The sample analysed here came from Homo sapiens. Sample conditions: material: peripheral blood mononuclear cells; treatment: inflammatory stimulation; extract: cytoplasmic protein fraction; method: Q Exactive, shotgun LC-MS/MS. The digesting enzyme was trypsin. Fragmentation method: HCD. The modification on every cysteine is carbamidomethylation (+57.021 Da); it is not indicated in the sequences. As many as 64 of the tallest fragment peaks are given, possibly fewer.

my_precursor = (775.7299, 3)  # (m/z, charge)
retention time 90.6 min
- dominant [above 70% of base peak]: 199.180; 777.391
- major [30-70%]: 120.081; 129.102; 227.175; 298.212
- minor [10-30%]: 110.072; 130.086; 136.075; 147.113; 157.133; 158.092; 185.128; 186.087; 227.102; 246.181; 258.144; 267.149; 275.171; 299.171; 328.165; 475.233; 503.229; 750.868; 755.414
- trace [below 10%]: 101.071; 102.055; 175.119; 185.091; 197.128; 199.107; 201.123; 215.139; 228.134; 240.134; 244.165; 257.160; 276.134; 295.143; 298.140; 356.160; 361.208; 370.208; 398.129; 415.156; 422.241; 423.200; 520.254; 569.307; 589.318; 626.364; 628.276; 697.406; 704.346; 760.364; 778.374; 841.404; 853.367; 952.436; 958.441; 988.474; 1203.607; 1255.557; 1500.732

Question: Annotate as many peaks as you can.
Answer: {"102.055": "imm(E)", "110.072": "imm(H)", "120.081": "imm(F)", "129.102": "y1-18", "130.086": "y1-17", "147.113": "y1", "199.180": "a2", "227.175": "b2", "246.181": "y2", "298.140": "int. PEA", "298.212": "b3", "299.171": "int. AIN", "361.208": "y3", "370.208": "int. AINA", "415.156": "int. NAND", "589.318": "y5", "704.346": "y6", "750.868": "y13^2+", "841.404": "y7", "988.474": "y8", "1203.607": "y10", "1500.732": "y13"}

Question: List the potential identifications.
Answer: {"LIAINANDPEASKFHDIDDVK": "99%"}

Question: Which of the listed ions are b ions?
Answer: b2 and b3.

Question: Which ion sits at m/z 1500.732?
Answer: The ion y13 accounts for m/z 1500.732: the last 13 residues (PEASKFHDIDDVK), charge 1+.